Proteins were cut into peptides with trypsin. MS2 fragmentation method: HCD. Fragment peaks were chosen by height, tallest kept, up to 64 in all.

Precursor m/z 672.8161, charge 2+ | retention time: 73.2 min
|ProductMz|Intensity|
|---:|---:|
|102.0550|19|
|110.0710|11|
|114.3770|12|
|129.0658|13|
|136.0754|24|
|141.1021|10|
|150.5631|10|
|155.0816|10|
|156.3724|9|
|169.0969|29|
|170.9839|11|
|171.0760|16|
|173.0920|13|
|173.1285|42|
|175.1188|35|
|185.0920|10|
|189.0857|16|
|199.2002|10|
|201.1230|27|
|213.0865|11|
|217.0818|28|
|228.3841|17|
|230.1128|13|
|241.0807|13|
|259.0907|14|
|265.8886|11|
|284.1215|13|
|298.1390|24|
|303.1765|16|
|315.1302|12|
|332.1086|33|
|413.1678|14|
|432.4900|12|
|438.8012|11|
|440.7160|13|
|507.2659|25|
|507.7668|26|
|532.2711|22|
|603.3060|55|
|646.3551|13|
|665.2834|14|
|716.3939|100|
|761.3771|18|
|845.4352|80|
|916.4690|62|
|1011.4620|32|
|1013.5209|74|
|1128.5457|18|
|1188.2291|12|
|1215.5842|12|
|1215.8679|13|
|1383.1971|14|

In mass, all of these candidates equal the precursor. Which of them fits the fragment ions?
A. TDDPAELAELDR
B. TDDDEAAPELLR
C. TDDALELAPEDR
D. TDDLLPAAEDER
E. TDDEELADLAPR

A fits best. How many b and y ions match? 11 for A, 6 for B, 6 for C, 6 for D and 6 for E.

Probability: 0.99
Explained peaks:
immonium E: 102.06
PA-CO internal: 141.10
PA internal: 169.10
y1: 175.12
DP-CO internal: 185.09
a2: 189.09
DP internal: 213.09
b2: 217.08
DPA internal: 284.12
PAE internal: 298.14
b3: 332.11
DPAE internal: 413.17
y9^2: 507.27
y9^2 M+1: 507.77
y4: 532.27
y5: 603.31
y6: 716.39
y7: 845.44
y8: 916.47
y9: 1013.52
y10: 1128.55